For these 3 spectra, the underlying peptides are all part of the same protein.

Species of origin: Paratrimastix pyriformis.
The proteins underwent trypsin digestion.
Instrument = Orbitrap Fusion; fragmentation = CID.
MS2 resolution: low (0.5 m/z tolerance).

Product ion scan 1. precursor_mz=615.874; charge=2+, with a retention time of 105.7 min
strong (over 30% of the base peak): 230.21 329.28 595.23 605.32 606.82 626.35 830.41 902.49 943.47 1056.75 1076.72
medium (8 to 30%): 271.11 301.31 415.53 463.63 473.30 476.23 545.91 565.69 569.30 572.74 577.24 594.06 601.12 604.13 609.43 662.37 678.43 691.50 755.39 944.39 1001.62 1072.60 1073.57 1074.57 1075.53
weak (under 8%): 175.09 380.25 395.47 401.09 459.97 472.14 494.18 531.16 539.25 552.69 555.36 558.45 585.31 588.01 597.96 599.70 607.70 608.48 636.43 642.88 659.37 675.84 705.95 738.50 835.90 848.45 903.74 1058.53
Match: [TMT6plex]-VFEGPALLR
Confidence: 0.99
Lower-ranked matches: n/a
Annotated peaks:
626.35 → y(6)
605.32 → b(3)
902.49 → y(8)
1056.75 → b(8)
606.82 → precursor-H2O++
943.47 → b(7)
830.41 → b(6)
329.28 → b(1)
301.31 → a(1)
476.23 → b(2)
662.37 → b(4)
755.39 → y(7)
569.30 → y(5)
271.11 → y(2)-NH3
577.24 → a(3)
944.39 → b(7) 13C
175.09 → y(1)

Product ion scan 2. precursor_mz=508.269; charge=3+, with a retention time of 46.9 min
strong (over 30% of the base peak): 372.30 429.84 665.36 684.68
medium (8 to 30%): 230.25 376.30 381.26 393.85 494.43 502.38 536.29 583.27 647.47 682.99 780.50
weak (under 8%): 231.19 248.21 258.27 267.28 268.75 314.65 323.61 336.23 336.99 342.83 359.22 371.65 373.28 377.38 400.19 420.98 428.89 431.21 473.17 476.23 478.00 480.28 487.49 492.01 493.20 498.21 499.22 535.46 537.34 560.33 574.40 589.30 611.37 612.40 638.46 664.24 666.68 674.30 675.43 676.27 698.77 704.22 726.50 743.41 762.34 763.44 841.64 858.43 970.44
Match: [TMT6plex]-ERLDDEC[Carbamidomethyl]K[TMT6plex]
Confidence: 0.99
Lower-ranked matches: n/a
Annotated peaks:
429.84 → b(5)++
372.30 → b(4)++
665.36 → y(3)
780.50 → y(4)
583.27 → y(7)++
536.29 → y(2)
494.43 → b(6)++
376.30 → y(1)
502.38 → precursor-H2O+++
647.47 → y(3)-H2O
258.27 → b(2)++
611.37 → b(3)-NH3
498.21 → b(2)-NH3
537.34 → y(2) 13C
377.38 → y(1) 13C
858.43 → b(5)
499.22 → b(2)-NH3 13C
612.40 → b(3)-NH3 13C

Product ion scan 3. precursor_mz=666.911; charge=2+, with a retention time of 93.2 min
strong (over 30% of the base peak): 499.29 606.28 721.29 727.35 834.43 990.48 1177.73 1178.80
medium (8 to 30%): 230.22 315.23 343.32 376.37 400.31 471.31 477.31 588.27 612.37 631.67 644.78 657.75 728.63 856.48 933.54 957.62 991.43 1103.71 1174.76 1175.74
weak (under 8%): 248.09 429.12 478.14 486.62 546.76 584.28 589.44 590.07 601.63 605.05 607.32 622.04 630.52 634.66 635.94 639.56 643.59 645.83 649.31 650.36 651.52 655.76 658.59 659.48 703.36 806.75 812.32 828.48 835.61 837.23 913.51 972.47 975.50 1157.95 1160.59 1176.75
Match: [TMT6plex]-LGVLDETK[TMT6plex]
Confidence: 0.99
Lower-ranked matches: n/a
Annotated peaks:
727.35 → b(5)
606.28 → y(3)
834.43 → y(5)
990.48 → y(7)
499.29 → b(3)
721.29 → y(4)
477.31 → y(2)
612.37 → b(4)
856.48 → b(6)
657.75 → precursor-H2O++
343.32 → b(1)
471.31 → a(3)
400.31 → b(2)
376.37 → y(1)
588.27 → y(3)-H2O
933.54 → y(6)
991.43 → y(7) 13C
957.62 → b(7)
315.23 → a(1)
607.32 → y(3) 13C
828.48 → a(6)
589.44 → y(3)-H2O 13C
835.61 → y(5) 13C
478.14 → y(2) 13C
703.36 → y(4)-H2O
972.47 → y(7)-H2O

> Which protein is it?
40S ribosomal protein S9-2 (PAPYR_5108, A0ABQ8UIJ8).

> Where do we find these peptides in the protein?
ERLDDECK (19-26), VFEGPALLR (67-75), LGVLDETK (80-87).

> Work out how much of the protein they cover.
25 of 193 amino acid residues (13%).